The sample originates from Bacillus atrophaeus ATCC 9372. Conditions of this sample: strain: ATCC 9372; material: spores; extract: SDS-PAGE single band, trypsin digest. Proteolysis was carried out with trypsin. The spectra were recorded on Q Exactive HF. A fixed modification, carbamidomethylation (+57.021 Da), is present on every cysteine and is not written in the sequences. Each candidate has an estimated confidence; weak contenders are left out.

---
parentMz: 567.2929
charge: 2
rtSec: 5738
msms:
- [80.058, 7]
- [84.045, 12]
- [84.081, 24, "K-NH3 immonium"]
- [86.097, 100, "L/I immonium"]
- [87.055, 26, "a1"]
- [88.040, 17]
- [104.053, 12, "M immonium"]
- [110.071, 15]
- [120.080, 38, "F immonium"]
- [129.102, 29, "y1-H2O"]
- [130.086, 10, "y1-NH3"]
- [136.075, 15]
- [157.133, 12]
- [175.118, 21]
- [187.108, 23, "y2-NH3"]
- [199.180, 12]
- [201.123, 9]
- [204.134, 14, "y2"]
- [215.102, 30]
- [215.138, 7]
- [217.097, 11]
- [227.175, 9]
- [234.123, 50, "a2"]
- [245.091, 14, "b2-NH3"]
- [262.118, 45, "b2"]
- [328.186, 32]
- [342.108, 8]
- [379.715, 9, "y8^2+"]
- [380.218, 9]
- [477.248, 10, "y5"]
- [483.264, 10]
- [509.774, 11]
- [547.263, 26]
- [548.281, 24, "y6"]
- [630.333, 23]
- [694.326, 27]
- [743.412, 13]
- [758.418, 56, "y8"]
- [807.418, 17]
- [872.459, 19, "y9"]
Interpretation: NFNPLAAMAGK
Match confidence: very strong
Modified residues: none | Elemental formula: C50H80N14O14S | Matched intensity: 59% | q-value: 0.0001 | From protein: ScoA (BATR1942_17515, A0ABN3ZFS5) | Position in protein: 175-185 | Observed mass: 1132.571 Da | Order not shown by the fragments: N1-F2, P4-L5, A7-A9, G10-K11